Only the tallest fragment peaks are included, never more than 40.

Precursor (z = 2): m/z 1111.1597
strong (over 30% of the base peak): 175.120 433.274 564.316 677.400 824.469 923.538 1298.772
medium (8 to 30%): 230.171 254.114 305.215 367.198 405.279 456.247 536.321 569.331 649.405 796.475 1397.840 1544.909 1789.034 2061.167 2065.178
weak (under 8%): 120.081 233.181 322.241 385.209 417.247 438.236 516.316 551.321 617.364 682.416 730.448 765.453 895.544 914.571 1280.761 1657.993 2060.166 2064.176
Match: [TMTpro]-QMIFVPSSIALLTVLER
Est. probability: 0.99
Mods: a TMTpro tag on the N-terminus
Molecular formula: C96[13C]7H174N22[15N]2O27S
Share of listed intensity explained: 86%
Bond coverage: 11 of 16
Protein: Estradiol 17-beta-dehydrogenase 11 (Hsd17b11, Q9EQ06)
Position in protein: 255-271
Species: Mus musculus
Order not fixed by the main ion series: P6-I9, A10-L11, L15-E16
Ion assignments:
433.274: b1
564.316: b2
1298.772: y12
677.400: b3
824.469: b4
923.538: b5
175.120: y1
405.279: a1
1544.909: y14
649.405: a3
305.215: intact tag
536.321: a2
456.247: internal PSSIA
1397.840: y13
569.331: internal PSSIAL
796.475: a4
1789.034: y16
120.081: immonium F
1657.993: y15
617.364: y5
895.544: a5
417.247: y3
516.316: y4
385.209: internal PSSI
914.571: y8
730.448: y6
1280.761: y12-H2O

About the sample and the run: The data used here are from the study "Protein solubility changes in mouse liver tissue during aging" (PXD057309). Organism of origin: Mus musculus. The enzyme used for digestion was trypsin. The peptide ions were fragmented by HCD; the mass spectrometer was Orbitrap Exploris 480.